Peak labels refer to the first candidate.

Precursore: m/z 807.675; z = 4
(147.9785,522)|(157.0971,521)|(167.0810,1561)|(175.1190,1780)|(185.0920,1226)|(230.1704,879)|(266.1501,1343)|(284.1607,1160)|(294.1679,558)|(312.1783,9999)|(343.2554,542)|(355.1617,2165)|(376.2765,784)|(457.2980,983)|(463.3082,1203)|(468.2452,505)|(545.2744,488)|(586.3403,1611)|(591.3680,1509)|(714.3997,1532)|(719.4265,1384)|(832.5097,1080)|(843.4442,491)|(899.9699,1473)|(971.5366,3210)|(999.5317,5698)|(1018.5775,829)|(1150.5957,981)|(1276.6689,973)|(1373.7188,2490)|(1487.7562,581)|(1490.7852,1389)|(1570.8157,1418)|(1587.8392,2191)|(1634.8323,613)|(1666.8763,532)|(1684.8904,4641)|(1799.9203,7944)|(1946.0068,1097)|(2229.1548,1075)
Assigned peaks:
  175.1190 y(1)+ +R
  312.1783 y(2)+ +H
  1150.5957 y(10)+
  1490.7852 y(13)+ +PSR
  1587.8392 y(14)+ +P
  1684.8904 y(15)+ +P
  899.9699 y(16)++ +N
  1946.0068 y(17)+ +F
  2229.1548 y(20)+ +PSV
  343.2554 b(1)+ +[+229.1629]-L
  457.2980 b(2)+ +N
  586.3403 b(3)+ +E
  714.3997 b(4)+ +Q
  843.4442 b(5)+ +E
  999.5317 b(7)+ +GV
  294.1679 y(2)-H2O+
  1570.8157 y(14)-NH3+
  1666.8763 y(15)-H2O+
  971.5366 a(7)+
  157.0971 internal GV
  167.0810 internal PS-H2O
  185.0920 internal PS
  266.1501 internal VPS-H2O
  284.1607 internal VPS
  545.2744 internal PSVFN
  230.1704 intact tag
Leading candidate: [+229.1629]-LNEQEGVPSVFNPPPSRPLQVNTADHR, probability 0.99
Mods: a TMT 6/10/11-plex tag on the N-terminus
Formula: C138[13C]4H224N41[15N]O44
Theoretical neutral mass: 3226.6686 Da
Explained intensity: 68%
Cleavages seen: 14 of 26
Taxon: Canis lupus
Observed mass: 3226.671 Da
Order taken from the database: G6-V7, P8-V10, P15-R17, P18-D25

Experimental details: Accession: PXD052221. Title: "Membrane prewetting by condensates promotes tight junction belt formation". Material from Canis lupus familiaris was analysed. Experimental condition: strain: MDCK-II. Digestion enzyme: trypsin. Acquisition was done on Orbitrap Fusion Lumos.